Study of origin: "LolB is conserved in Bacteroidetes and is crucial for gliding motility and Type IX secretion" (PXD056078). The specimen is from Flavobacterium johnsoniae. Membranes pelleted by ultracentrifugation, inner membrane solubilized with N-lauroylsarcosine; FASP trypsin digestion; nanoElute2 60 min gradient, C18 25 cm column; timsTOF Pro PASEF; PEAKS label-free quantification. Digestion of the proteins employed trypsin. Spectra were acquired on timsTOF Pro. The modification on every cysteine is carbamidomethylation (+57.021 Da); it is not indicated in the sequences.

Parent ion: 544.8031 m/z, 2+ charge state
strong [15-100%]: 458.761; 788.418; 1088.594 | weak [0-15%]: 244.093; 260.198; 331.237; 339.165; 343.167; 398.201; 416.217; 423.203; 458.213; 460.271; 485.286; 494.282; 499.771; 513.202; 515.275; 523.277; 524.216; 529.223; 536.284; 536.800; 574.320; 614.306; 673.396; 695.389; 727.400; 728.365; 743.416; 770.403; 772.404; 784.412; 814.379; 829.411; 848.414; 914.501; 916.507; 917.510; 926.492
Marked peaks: 260.198 (y2); 331.237 (y3); 460.271 (y4); 574.320 (y5); 673.396 (y6); 788.418 (y7); 916.507 (y8); 458.761 (y8++); 494.282 (y9++); 416.217 (b4); 515.275 (b5); 829.411 (b8); 770.403 (y7-H2O); 398.201 (b4-H2O); 536.284 (prec-NH3++); 1088.594 (prec); 244.093 (internal NE); 917.510 (y8 iso1)
Candidates:
#1 TAKDVNEALK | 99%
Modifications: none | Formula: C46H81N13O17 | Theoretical neutral mass: 1087.5873 Da | Precursor mass error: +4.0 ppm | Explained intensity: 77% | Backbone bonds with an ion: 8 of 9 | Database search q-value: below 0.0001 | Protein match: Late embryogenesis abundant protein (SAMN05444388_101126, A0A1M6RQP1) | Location: 122-131 | Protein's organism: Flavobacterium johnsoniae | Observed mass: 1087.592 Da